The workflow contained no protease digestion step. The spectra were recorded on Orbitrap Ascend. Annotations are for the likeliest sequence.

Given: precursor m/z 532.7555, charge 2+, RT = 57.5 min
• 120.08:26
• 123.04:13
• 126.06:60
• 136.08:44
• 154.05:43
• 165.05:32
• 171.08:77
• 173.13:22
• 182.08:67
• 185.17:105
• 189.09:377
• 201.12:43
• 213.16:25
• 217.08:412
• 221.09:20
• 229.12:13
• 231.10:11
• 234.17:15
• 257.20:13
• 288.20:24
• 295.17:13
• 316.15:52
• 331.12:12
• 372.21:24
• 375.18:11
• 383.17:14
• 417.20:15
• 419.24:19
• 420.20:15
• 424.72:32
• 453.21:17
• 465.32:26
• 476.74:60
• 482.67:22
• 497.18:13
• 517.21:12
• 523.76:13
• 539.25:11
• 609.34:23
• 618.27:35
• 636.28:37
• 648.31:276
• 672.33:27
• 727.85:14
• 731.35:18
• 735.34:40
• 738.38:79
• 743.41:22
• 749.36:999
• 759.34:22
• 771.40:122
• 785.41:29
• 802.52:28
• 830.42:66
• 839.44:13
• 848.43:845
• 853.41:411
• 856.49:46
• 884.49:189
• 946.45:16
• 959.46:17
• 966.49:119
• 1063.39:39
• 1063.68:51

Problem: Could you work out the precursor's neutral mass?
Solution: In daltons, 1063.496, from (m/z − 1.00728) × 2.

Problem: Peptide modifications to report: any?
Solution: No, there is none to report.

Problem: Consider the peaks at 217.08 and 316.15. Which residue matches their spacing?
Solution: A residue mass of 99.07, that of valine (V), matches the observed gap of 99.07.

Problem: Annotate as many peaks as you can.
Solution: 288.20: y2 +RI; 419.24: y3 +M; 648.31: y5 +DN; 749.36: y6 +T; 375.18: y6²⁺; 848.43: y7 +V; 424.72: y7²⁺; 217.08: b2 +SE; 316.15: b3 +V; 417.20: b4 +T; 731.35: y6-H2O; 830.42: y7-H2O; 959.46: y8-H2O; 189.09: a2; 173.13: int(VT-CO); 201.12: int(VT); 229.12: int(EV); 331.12: int(TDN)

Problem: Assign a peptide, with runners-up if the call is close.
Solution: SEVTDNMRI
Reliability: very high, 99%
Likely co-fragmented peptide: VLDERSALY [z=2] - 182.08: y1; 213.16: b2; 295.17: y2; 609.34: y5; 738.38: y6; 771.40: b7; 853.41: y7; 884.49: b8; 966.49: y8